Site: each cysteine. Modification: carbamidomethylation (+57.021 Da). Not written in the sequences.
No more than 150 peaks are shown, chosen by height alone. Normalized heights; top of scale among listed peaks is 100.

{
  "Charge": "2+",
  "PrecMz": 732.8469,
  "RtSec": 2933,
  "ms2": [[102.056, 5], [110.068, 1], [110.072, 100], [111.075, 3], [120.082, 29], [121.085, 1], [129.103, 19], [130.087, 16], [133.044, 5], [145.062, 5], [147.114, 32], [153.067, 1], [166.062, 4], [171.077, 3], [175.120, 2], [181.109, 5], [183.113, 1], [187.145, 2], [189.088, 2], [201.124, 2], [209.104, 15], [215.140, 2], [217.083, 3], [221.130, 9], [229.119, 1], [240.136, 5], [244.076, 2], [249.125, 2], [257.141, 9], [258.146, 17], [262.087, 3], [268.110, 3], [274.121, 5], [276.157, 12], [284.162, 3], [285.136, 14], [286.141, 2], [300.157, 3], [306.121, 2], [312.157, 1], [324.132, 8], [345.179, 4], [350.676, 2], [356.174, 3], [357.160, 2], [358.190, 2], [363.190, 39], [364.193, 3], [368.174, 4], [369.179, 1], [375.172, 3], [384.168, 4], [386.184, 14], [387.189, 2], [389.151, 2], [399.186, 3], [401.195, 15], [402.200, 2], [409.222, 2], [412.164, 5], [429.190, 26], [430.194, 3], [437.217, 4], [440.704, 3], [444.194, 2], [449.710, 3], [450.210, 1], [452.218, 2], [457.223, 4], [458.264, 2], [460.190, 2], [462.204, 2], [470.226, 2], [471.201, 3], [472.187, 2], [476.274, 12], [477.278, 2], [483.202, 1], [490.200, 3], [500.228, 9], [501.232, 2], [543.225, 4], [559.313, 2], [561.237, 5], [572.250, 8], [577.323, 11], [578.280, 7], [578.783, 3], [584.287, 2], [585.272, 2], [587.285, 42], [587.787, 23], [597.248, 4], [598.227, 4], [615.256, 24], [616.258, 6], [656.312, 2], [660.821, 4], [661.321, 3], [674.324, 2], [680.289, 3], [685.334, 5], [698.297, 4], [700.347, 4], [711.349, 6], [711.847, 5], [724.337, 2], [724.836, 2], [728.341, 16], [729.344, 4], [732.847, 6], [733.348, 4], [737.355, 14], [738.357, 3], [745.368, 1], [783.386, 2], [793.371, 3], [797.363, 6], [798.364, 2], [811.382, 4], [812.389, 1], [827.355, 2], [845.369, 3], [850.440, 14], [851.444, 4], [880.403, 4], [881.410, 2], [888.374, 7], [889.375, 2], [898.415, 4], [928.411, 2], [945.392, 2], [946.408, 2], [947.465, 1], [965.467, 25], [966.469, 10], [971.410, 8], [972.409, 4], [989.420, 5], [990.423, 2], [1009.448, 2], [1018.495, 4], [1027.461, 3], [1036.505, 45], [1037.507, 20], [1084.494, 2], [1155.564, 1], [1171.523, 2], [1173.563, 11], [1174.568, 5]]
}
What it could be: {"(carb)-TFHADICTLSEK": 0.99}
Chemical formula: C62H97N17O22S; Calculated monoisotopic mass: 1463.6715 Da; Share of listed intensity explained: 81%; Bonds covered: 11 of 11; Observed mass: 1463.679 Da
Marked peaks: [(102.056, "Imm-E"), (110.072, "Imm-H"), (111.075, "Imm-H iso1"), (120.082, "Imm-F"), (121.085, "Imm-F iso1"), (129.103, "y_1-H2O"), (130.087, "y_1-NH3"), (133.044, "Imm-C(cam)"), (145.062, "b_1"), (147.114, "y_1"), (181.109, "int. HA-CO"), (183.113, "int. LS-H2O"), (187.145, "int. TL-CO"), (189.088, "int. SE-CO"), (201.124, "int. LS"), (209.104, "int. HA"), (215.140, "int. TL"), (217.083, "int. SE"), (229.119, "int. DI"), (244.076, "int. CT-H2O"), (257.141, "int. FH-CO"), (258.146, "y_2-H2O"), (262.087, "int. CT"), (274.121, "b_2-H2O"), (276.157, "y_2"), (285.136, "int. FH"), (286.141, "int. FH iso1"), (300.157, "int. ADI"), (324.132, "int. HAD"), (345.179, "y_3-H2O"), (356.174, "int. FHA"), (357.160, "int. ICT-H2O"), (363.190, "y_3"), (364.193, "y_3 iso1"), (375.172, "int. ICT"), (389.151, "int. DIC"), (401.195, "a_3"), (402.200, "a_3 iso1"), (429.190, "b_3"), (430.194, "b_3 iso1"), (437.217, "int. HADI"), (458.264, "y_4-H2O"), (460.190, "int. ADIC"), (462.204, "int. CTLS"), (471.201, "int. FHAD"), (476.274, "y_4"), (477.278, "y_4 iso1"), (490.200, "int. DICT"), (500.228, "b_4"), (501.232, "b_4 iso1"), (559.313, "y_5-H2O"), (577.323, "y_5"), (578.280, "y_10-H2O++"), (578.783, "y_10-H2O++ iso1"), (587.285, "y_10++"), (587.787, "y_10++ iso1"), (597.248, "b_5-H2O"), (615.256, "b_5"), (616.258, "b_5 iso1"), (660.821, "y_11++"), (661.321, "y_11++ iso1"), (700.347, "a_6"), (724.337, "precursor-NH3++"), (724.836, "precursor-NH3++ iso1"), (728.341, "b_6"), (729.344, "b_6 iso1"), (732.847, "precursor++"), (733.348, "precursor++ iso1"), (737.355, "y_6"), (738.357, "y_6 iso1"), (850.440, "y_7"), (851.444, "y_7 iso1"), (888.374, "b_7"), (889.375, "b_7 iso1"), (947.465, "y_8-H2O"), (965.467, "y_8"), (966.469, "y_8 iso1"), (971.410, "b_8-H2O"), (972.409, "b_8-H2O iso1"), (989.420, "b_8"), (990.423, "b_8 iso1"), (1018.495, "y_9-H2O"), (1036.505, "y_9"), (1037.507, "y_9 iso1"), (1084.494, "b_9-H2O"), (1171.523, "b_10-H2O"), (1173.563, "y_10"), (1174.568, "y_10 iso1")]

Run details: Biological source: Homo sapiens. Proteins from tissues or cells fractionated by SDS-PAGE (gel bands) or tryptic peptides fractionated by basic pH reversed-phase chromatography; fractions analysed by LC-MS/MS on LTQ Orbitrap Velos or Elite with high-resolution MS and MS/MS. The sample: clinical group: histologically normal; time: adult; material: heart; extract: basic reversed-phase peptide fractionation; method: basic reversed-phase fractionation, LTQ Orbitrap Velos; fraction: 14. These are HCD spectra.